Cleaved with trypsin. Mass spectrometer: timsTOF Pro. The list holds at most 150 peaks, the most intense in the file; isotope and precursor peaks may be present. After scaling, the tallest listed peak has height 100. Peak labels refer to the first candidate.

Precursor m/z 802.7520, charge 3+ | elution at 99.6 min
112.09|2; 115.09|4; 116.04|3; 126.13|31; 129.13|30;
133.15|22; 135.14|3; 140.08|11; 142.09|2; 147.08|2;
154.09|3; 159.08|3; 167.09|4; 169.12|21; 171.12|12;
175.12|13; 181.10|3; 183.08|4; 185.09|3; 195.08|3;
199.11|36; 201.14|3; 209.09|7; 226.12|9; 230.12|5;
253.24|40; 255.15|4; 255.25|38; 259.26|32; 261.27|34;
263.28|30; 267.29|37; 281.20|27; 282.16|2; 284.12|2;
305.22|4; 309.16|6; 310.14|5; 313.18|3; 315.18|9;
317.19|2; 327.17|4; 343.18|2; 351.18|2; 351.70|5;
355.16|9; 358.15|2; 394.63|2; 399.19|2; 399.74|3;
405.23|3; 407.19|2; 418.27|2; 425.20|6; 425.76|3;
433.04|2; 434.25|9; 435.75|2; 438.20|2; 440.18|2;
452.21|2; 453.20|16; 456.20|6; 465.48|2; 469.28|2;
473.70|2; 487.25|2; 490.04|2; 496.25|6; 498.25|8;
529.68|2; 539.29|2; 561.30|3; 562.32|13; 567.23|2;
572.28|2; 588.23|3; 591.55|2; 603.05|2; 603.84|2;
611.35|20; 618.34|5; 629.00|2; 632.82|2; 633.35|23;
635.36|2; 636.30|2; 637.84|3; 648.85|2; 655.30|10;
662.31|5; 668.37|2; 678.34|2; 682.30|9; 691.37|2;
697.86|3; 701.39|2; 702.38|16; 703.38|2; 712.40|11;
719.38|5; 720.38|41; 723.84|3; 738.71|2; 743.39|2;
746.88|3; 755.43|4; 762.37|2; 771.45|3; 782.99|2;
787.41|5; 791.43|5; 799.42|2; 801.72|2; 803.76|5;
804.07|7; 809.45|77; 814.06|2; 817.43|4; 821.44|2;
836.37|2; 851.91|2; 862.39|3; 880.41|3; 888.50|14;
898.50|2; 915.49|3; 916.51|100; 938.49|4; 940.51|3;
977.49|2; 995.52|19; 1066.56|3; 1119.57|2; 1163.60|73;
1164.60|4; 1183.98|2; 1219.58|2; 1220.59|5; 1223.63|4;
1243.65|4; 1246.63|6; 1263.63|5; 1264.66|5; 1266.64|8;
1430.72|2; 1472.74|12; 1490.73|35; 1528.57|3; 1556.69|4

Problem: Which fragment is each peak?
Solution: 175.12 y1, 611.35 y5, 712.40 y6, 809.45 y7, 405.23 y7 2+, 938.49 y8, 995.52 y9, 498.25 y9 2+, 1066.56 y10, 1163.60 y11, 1264.66 y12, 632.82 y12 2+, 1490.73 y14, 434.25 b1, 562.32 b2, 633.35 b3, 720.38 b4, 817.43 b5, 916.51 b6, 1243.65 b9, 255.15 y2-NH3, 791.43 y7-H2O, 977.49 y9-H2O, 1246.63 y12-H2O, 1472.74 y14-H2O, 702.38 b4-H2O, 799.42 b5-H2O, 898.50 b6-H2O, 888.50 a6, 159.08 AS internal, 185.09 SP internal, 199.11 TP internal, 226.12 PAG internal, 284.12 GEP internal, 327.17 TPAG internal, 355.16 PAGE internal, 399.19 ETPA internal, 425.20 PETP internal, 452.21 PAGEP internal, 126.13 reporter, 129.13 reporter, 133.15 reporter, 703.38 b4-H2O M+1, 1164.60 y11 M+1

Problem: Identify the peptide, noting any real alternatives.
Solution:
1. (+304.21)-EQASPVPETPAGEPTPELPR | 99%

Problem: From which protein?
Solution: Eukaryotic translation initiation factor 4 gamma, 3 (Eif4g3, A0A8C2N0C6), residues 378 to 397.

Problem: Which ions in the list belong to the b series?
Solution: b1, b2, b3, b4, b5, b6 and b9.

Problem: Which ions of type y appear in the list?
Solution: y1, y5, y6, y7, y8, y9, y10, y11, y12 and y14.

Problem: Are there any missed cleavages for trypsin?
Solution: Missed cleavages: none.